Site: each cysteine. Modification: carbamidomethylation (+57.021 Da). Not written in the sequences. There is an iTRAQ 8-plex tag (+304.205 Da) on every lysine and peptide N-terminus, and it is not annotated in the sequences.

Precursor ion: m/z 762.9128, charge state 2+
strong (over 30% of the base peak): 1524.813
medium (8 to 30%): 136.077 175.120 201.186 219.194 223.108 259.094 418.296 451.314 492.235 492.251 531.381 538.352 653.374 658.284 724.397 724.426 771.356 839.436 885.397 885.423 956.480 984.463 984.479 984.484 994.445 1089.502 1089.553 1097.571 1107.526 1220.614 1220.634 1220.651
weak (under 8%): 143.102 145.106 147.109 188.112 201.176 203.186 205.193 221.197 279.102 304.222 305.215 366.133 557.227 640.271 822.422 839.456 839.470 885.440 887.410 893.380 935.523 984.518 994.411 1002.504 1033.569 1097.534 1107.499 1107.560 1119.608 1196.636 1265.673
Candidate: LITANTDWMR (90%)
Elemental formula: C60[13C]7H109N18[15N]O19S
Calculated monoisotopic mass: 1523.8073 Da
Mass error: +2.5 ppm
Explained intensity: 28%
Backbone bonds with an ion: 5 of 9
Observed mass: 1523.811 Da
Residues whose order the peaks leave open: A4-D7, W8-M9
Labelled peaks:
mz,ion
175.120,y_1
492.235,y_3
893.380,y_7
994.445,y_8
1107.526,y_9
418.296,b_1
531.381,b_2
1033.569,b_7
1089.502,y_9-H2O
1524.813,p
305.215,whole tag

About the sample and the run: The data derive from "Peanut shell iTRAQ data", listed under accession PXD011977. The analysed material came from Arachis hypogaea. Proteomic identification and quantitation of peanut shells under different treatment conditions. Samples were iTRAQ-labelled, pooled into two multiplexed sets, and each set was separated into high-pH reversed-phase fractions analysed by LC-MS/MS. Experimental condition: run type: fraction series; material: shell; extract: high-pH reversed-phase peptide fraction; itraq channels: mixed treatment conditions. The digest was prepared with trypsin. Mass spectrometer: TripleTOF 5600.